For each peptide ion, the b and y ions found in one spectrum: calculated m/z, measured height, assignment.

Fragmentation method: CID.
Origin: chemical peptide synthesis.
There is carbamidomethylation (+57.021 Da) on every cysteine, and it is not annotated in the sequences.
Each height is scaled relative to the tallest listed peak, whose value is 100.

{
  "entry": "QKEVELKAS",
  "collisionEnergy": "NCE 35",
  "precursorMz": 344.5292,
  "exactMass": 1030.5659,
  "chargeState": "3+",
  "mzs": [775.420,727.398,646.377,614.314,547.309,485.272,463.769,452.261,428.250,418.266,388.213,386.203,364.203,323.692,307.661,305.182,274.158,257.161,243.140,209.637,177.087,153.095,129.084,106.050],
  "intensities": [1,1,1,2,23,4,14,9,3,100,1,3,2,8,27,22,4,2,4,8,3,1,6,4],
  "annotation": ["y7","b6","y6","b5","y5","b4","b8++","y8++","b7++","y4","y7++","b3","b6++","y6++","b5++","y3","y5++","b2","b4++","y4++","y2","y3++","b2++","y1"]
}

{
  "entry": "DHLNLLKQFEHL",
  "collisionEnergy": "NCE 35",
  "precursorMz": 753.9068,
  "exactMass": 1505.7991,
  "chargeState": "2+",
  "mzs": [1375.712,1254.720,1238.653,1141.636,1109.610,1027.594,962.542,914.509,834.483,801.425,706.388,696.393,688.359,673.330,627.864,619.830,593.304,571.322,555.309,545.272,514.300,480.220,401.216,398.203,366.177,269.161,253.093],
  "intensities": [1,13,24,25,8,11,5,22,5,25,26,100,88,15,10,4,21,1,1,8,1,10,1,3,14,13,13],
  "annotation": ["b11","y10","b10","y9","b9","y8","b8","y7","b7","y6","b6","y11++","b11++","y5","y10++","b10++","b5","y9++","b9++","y4","y8++","b4","y6++","y3","b3","y2","b2"]
}

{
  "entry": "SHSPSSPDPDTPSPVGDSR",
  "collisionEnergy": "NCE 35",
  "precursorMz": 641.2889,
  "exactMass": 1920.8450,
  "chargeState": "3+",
  "mzs": [1292.539,1242.560,1127.533,1108.454,1030.480,1007.406,917.914,915.453,892.380,874.374,849.384,830.858,814.405,805.868,795.327,773.344,757.342,744.834,717.353,713.826,695.299,680.300,670.310,630.321,621.784,603.257,583.247,564.270,554.731,533.268,515.744,504.207,496.215,458.230,446.693,434.199,407.706,398.167,377.178,359.180,340.654,315.664,312.130,292.127,267.138,262.151,225.098,205.095,189.093],
  "intensities": [1,1,1,23,1,7,1,3,1,1,2,9,47,5,46,2,2,6,7,2,1,1,10,35,6,4,10,36,100,4,1,5,3,15,3,8,60,7,2,2,1,13,3,1,1,14,3,1,1],
  "annotation": ["b13","y12","y11","b11","y10","b10","y18++","y9","b9","b18++","y17++","b17++","y8","y16++","b8","b16++","y15++","b15++","y7","y14++","b14++","b7","y13++","y6","y12++","b12++","b6","y11++","b11++","y5","y10++","b10++","b5","y9++","b9++","y4","y8++","b8++","y3","y7++","b7++","y6++","b3","b6++","y5++","y2","b2","b4++","y3++"]
}

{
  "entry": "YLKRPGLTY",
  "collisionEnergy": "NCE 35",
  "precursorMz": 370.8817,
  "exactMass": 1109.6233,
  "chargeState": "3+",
  "mzs": [828.509,715.425,561.351,550.287,474.287,465.282,453.234,417.745,414.758,405.250,396.213,358.216,283.129,281.179,277.155,203.128,182.081],
  "intensities": [1,1,1,1,3,100,1,4,6,1,1,1,2,1,6,1,25],
  "annotation": ["b7","b6","b4","y5","y8++","b8++","y4","y7++","b7++","b3","y3","b6++","y2","b4++","b2","b3++","y1"]
}

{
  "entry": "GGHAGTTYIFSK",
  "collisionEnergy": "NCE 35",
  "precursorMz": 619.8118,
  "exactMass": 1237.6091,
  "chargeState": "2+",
  "mzs": [1124.573,1092.511,1005.479,987.515,916.477,859.456,858.410,758.408,745.326,657.361,591.301,582.263,562.790,546.759,503.243,494.297,494.261,481.215,430.232,429.709,381.213,380.168,379.708,373.167,323.146,252.109,234.145],
  "intensities": [1,6,13,56,83,16,17,11,6,6,2,3,100,1,1,6,6,5,1,1,15,5,1,1,21,20,21],
  "annotation": ["y10","b11","b10","y9","y8","y7","b9","y6","b8","y5","y11++","b7","y10++","b11++","b10++","y4","y9++","b6","y7++","b9++","y3","b5","y6++","b8++","b4","b3","y2"]
}

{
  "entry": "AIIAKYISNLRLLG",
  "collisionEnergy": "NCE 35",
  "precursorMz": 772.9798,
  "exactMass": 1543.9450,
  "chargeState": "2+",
  "mzs": [1360.831,1356.836,1247.747,1243.752,1176.710,1087.651,1048.615,974.567,885.552,860.524,737.461,735.464,685.436,680.919,678.922,660.408,624.377,622.380,588.859,571.393,544.329,497.345,458.309,443.279,387.250,369.250,302.207,298.213],
  "intensities": [3,1,10,2,20,3,100,3,45,6,3,22,12,17,27,24,16,14,18,8,1,6,10,1,1,10,1,12],
  "annotation": ["y12","b12","y11","b11","y10","b10","y9","b9","y8","b8","y13++","b13++","y6","y12++","b12++","b6","y11++","b11++","y10++","y5","b10++","b5","y4","y8++","b7++","b4","y3","b3"]
}

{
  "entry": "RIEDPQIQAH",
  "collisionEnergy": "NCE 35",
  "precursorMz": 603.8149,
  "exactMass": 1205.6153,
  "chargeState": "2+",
  "mzs": [1051.553,1050.521,980.516,937.437,852.457,808.395,739.373,693.368,611.315,526.280,514.262,490.762,469.222,468.257,426.732,404.701,399.235,370.190,355.172,347.188,306.161,298.661,270.192,227.114],
  "intensities": [35,1,19,1,16,3,16,72,1,8,100,4,2,5,4,1,5,1,4,1,1,1,1,8],
  "annotation": ["b9","y9","b8","y8","b7","y7","b6","y6","b5","b9++","b4","b8++","y8++","y4","b7++","y7++","b3","b6++","y3","y6++","b5++","y5++","b2","y2"]
}

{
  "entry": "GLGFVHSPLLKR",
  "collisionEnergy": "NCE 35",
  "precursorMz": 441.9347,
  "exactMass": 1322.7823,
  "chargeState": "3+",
  "mzs": [949.594,908.499,850.526,795.415,713.467,698.362,633.888,626.435,611.330,577.346,575.343,548.835,529.382,475.301,474.271,454.753,425.767,416.298,398.211,375.203,357.237,349.685,313.721,306.169,303.214,265.195,228.134,208.653,175.119,171.113],
  "intensities": [1,1,1,1,1,1,1,1,1,100,1,5,1,12,1,1,7,2,1,2,3,1,1,1,1,1,1,1,1,6],
  "annotation": ["y8","b9","y7","b8","y6","b7","y11++","y5","b6","y10++","b11++","y9++","y4","y8++","b5","b9++","y7++","y3","b8++","b4","y6++","b7++","y5++","b6++","y2","y4++","b3","y3++","y1","b2"]
}

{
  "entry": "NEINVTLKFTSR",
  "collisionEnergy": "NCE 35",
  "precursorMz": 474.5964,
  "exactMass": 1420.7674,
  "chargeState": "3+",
  "mzs": [1065.605,1059.583,852.494,784.420,751.446,671.336,654.370,624.335,589.848,580.819,533.306,530.295,510.267,471.220,456.761,426.751,376.227,363.199,357.177,319.685,262.151,244.093,182.103,175.119],
  "intensities": [1,1,1,2,1,2,37,3,100,4,27,3,3,1,54,6,9,5,9,3,3,11,1,7],
  "annotation": ["y9","b9","y7","b7","y6","b6","y11++","b11++","y10++","b10++","y9++","b9++","y4","b4","b8++","y7++","y6++","y3","b3","y5++","y2","b2","y3++","y1"]
}

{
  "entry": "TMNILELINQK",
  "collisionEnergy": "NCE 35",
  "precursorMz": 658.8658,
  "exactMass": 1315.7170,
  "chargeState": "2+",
  "mzs": [1170.619,1084.636,1042.560,970.593,928.517,857.509,815.433,744.425,702.349,615.382,608.342,573.307,542.822,502.298,460.222,429.258,389.214,347.138,275.171,233.095],
  "intensities": [6,34,4,10,53,69,20,45,11,26,1,16,4,36,22,1,100,12,4,8],
  "annotation": ["b10","y9","b9","y8","b8","y7","b7","y6","b6","y5","y10++","b5","y9++","y4","b4","y7++","y3","b3","y2","b2"]
}